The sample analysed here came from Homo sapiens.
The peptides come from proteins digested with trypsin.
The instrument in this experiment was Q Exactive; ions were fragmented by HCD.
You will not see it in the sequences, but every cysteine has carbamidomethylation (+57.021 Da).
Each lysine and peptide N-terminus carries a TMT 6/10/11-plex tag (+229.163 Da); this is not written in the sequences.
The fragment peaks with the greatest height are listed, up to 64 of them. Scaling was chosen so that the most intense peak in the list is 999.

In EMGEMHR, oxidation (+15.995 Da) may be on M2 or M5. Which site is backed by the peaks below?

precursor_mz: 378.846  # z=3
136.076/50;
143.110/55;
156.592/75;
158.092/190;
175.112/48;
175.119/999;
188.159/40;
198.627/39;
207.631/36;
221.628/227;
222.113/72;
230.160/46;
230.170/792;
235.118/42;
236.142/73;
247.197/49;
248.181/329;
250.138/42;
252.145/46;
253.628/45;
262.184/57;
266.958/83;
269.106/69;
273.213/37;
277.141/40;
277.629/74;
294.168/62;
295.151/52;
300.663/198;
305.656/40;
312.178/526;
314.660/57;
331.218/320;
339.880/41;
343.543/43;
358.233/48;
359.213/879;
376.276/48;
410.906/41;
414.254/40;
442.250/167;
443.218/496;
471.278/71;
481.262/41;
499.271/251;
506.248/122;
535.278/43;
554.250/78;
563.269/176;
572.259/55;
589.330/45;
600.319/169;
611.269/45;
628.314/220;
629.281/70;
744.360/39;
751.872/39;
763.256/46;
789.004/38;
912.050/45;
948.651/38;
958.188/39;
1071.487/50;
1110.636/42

Fits M2, not M5: y3 at 443.218, b2 at 506.248 and b3 at 563.269. Site: M2. Peptide: EM(+15.99)GEMHR.

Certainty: 0.99
Identified fragments: 156.592: y2²⁺, 158.092: y1-NH3, 175.119: y1, 222.113: y3²⁺, 230.170: whole tag, 269.106: int MH, 277.629: y4-H2O²⁺, 294.168: y2-H2O, 295.151: y2-NH3, 312.178: y2, 331.218: a1, 359.213: b1, 442.250: b2-CH4SO, 443.218: y3, 499.271: b3-CH4SO, 506.248: b2, 535.278: a3, 554.250: y4-H2O, 563.269: b3, 572.259: y4, 611.269: y5-H2O, 628.314: b4-CH4SO, 629.281: y5